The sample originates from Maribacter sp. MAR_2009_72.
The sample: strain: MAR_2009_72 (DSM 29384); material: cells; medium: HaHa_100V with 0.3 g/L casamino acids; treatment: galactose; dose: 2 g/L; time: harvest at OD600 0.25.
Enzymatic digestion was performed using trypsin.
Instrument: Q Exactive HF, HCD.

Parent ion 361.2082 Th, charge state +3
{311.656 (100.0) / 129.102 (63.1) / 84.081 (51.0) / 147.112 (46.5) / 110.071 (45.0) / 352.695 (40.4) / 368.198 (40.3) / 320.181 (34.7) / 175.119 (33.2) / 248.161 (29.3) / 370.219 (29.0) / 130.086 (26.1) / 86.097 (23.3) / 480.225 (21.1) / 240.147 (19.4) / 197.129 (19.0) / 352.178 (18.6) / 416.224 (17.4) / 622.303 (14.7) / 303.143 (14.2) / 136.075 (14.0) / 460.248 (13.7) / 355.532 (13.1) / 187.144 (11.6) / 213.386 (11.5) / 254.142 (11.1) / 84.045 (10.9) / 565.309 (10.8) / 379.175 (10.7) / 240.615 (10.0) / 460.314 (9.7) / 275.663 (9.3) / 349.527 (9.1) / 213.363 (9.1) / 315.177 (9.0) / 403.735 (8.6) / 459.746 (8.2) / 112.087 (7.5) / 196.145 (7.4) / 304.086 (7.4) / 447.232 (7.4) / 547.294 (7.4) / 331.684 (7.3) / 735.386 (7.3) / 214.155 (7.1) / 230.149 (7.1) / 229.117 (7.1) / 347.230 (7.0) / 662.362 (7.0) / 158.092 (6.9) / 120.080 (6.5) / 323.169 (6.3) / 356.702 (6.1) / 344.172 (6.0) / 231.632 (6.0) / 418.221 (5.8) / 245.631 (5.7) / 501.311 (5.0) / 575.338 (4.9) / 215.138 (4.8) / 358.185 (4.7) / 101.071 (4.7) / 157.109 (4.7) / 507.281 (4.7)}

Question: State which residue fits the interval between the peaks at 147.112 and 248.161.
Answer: Observed difference: 101.049. Matching residue: threonine (T). Residue mass: 101.048.

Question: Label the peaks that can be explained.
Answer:
y1	147.112
y2	248.161
y3	347.230
y4	460.314
y5	575.338
y6^2+	356.702
b3	370.219
b4	507.281
b4^2+	254.142
b5	622.303
b5^2+	311.656
b6	735.386
b6^2+	368.198
y1-H2O	129.102
y1-NH3	130.086
y2-H2O	230.149
b2-NH3^2+	120.080
b4-NH3^2+	245.631
b5-NH3^2+	303.143
b8-NH3^2+	459.746
precursor-NH3^3+	355.532
internal-DL	229.117
imm(K-NH3)	84.081
imm(L/I)	86.097
imm(H)	110.071
imm(R-NH3)	112.087

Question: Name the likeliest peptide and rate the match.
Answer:
* RVNHDLVTK (very strong)

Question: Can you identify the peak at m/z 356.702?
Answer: m/z 356.702 corresponds to y6^2+, i.e. the last 6 residues (HDLVTK), charge 2+.

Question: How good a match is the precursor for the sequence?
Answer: Expected m/z 361.2086; deviation -1.1 ppm.

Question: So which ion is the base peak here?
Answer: The ion observed at m/z 311.656 is b5^2+. It represents the first 5 residues (RVNHD), charge 2+.